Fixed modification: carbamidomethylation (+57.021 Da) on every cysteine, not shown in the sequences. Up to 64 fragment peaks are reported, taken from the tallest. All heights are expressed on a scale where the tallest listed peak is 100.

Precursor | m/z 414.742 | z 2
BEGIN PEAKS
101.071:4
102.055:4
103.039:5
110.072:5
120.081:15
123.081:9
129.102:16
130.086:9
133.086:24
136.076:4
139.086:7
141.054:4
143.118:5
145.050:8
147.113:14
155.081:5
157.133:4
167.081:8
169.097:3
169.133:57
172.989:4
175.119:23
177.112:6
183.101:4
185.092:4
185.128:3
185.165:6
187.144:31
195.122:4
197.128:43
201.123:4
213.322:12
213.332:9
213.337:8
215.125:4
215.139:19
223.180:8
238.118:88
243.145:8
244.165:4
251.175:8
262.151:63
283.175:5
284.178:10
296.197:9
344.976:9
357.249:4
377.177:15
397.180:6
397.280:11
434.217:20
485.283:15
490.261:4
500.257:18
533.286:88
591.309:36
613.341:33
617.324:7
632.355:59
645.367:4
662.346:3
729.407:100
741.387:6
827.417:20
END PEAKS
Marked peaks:
175.12	y1
434.22	y3
533.29	y4
632.36	y5
729.41	y6
197.13	b2
296.20	b3
169.13	a2
Putative peptide: VPVVVCR
Certainty: 0.98
Monoisotopic mass: 827.4687 Da | Backbone bonds with an ion: 5 of 6 | Neutral mass: 827.469 Da | Order not fixed by the main ion series: V5-C6

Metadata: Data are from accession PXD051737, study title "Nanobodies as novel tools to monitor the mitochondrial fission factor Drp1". The sample was prepared from Homo sapiens. Recorded for this sample: strain: U2OS; material: cell lysate pull-down (bound fraction); extract: nanotrap immunoprecipitation. The protein sample was treated with trypsin for digestion. Tandem mass spectra were obtained on Q Exactive HF. Fragment peaks have been charge-reduced to 1+ wherever their charge could be determined.